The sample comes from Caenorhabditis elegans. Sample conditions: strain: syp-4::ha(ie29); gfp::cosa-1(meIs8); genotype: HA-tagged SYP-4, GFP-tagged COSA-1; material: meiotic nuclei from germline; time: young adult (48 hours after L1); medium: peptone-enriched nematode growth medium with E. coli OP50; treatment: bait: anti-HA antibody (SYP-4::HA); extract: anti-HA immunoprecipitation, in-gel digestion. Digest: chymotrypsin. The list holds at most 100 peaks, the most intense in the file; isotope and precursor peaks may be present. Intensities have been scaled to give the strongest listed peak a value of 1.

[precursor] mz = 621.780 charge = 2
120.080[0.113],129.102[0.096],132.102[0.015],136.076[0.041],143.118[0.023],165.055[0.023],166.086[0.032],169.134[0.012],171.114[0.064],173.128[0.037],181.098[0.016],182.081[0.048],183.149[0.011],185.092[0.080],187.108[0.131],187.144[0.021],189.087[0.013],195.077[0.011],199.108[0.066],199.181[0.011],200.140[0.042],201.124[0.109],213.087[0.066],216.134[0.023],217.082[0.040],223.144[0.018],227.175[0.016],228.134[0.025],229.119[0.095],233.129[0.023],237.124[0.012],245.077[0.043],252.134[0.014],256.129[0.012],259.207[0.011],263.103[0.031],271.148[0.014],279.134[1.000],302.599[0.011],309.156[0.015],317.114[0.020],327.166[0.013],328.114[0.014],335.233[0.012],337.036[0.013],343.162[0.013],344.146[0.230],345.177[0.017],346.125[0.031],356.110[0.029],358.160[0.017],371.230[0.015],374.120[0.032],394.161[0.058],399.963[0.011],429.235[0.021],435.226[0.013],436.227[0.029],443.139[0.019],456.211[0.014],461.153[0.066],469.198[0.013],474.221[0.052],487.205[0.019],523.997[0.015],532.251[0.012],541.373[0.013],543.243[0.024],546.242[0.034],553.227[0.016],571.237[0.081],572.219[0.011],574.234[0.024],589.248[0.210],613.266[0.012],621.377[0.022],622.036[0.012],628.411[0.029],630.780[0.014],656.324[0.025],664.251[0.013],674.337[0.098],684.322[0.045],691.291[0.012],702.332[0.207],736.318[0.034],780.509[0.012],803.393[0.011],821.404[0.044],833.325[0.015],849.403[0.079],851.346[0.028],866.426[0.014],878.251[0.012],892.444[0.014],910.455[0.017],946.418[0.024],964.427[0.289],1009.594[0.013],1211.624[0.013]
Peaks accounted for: {"182.08": "y1 +Y", "279.13": "y2 +P", "394.16": "y3 +D", "216.13": "b2 +KS", "345.18": "b3 +E", "474.22": "b4 +E", "589.25": "b5 +D", "702.33": "b6 +I", "849.40": "b7 +F", "964.43": "b8 +D", "199.11": "b2-NH3", "327.17": "b3-H2O", "456.21": "b4-H2O", "571.24": "b5-H2O", "572.22": "b5-NH3", "684.32": "b6-H2O", "946.42": "b8-H2O", "674.34": "a6", "821.40": "a7", "613.27": "p-NH3(2+)", "185.09": "internal-DP-CO", "189.09": "internal-SE-CO", "201.12": "internal-DI-CO", "213.09": "internal-DP", "217.08": "internal-SE", "229.12": "internal-DI", "245.08": "internal-ED", "263.10": "internal-FD", "328.11": "internal-SEE-H2O", "346.13": "internal-SEE", "356.11": "internal-EED-H2O", "358.16": "internal-EDI", "374.12": "internal-EED", "461.15": "internal-SEED", "487.21": "internal-EEDI", "120.08": "immonium F", "136.08": "immonium Y"}
Best match: KSEEDIFDPY
Confidence in the match: 99%
Elemental formula: C56H79N11O21
Calculated monoisotopic mass: 1241.5452 Da
Explained intensity: 67%
Bond coverage: 8 of 9
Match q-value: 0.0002
Precursor neutral mass: 1241.545 Da
Peptide ends: one end was not made by the enzyme
Order not fixed by the main ion series: K1-S2